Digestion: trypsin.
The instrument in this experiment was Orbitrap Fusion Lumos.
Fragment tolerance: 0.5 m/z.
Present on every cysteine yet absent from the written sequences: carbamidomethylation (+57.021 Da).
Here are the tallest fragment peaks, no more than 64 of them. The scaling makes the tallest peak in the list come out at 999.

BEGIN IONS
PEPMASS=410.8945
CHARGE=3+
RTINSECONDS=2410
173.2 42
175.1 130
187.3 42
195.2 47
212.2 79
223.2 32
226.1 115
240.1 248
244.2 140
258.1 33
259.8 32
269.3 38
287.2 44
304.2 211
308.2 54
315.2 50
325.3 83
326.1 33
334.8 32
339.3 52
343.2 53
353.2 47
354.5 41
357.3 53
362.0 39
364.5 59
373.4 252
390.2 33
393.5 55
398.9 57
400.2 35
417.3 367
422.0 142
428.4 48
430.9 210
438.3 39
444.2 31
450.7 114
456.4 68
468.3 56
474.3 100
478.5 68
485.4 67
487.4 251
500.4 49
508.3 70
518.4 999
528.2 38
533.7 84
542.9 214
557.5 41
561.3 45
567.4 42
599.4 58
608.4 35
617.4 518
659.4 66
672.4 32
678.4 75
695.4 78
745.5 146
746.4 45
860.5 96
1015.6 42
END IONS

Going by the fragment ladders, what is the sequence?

The precursor is at m/z 410.8945, its charge is 3+, and its neutral mass is 1229.662 Da.

y-ion ladder, read starting at the C-terminus, from H2O plus a proton (19.018):
y1 175.1: +156.1 = R
y2 304.2: +129.1 = E
y3 417.3: +113.1 = L/I
y4 518.4: +101.1 = T
y5 617.4: +99.0 = V
y6 745.5: +128.1 = K/Q
y7 860.5: +115.0 = D
The gap from the last y ion to the whole peptide (MH+) is 370.2, which corresponds to an open gap

Partial sequence: <370.2>D(K/Q)VTLER. L stands for leucine or isoleucine, which have the same mass.

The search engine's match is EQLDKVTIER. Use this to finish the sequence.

- EQL: calculated 370.185, observed 370.2
Total: 1229.662 Da calculated, 1229.662 Da from the precursor.

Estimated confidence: near certain, 99%
Ions assigned:
| m/z | ion |
|---|---|
| 175.1 | y1 |
| 304.2 | y2 |
| 417.3 | y3 |
| 518.4 | y4 |
| 617.4 | y5 |
| 745.5 | y6 |
| 373.4 | y6^2+ |
| 860.5 | y7 |
| 430.9 | y7^2+ |
| 487.4 | y8^2+ |
| 325.3 | y8^3+ |
| 258.1 | b2 |
| 357.3 | b6^2+ |
| 287.2 | y2-NH3 |
| 500.4 | y4-H2O |
| 599.4 | y5-H2O |
| 422.0 | y7-H2O^2+ |
| 240.1 | b2-H2O |
| 353.2 | b3-H2O |
| 468.3 | b4-H2O |
| 695.4 | b6-H2O |
| 343.2 | a3 |
| 746.4 | y6 isotope |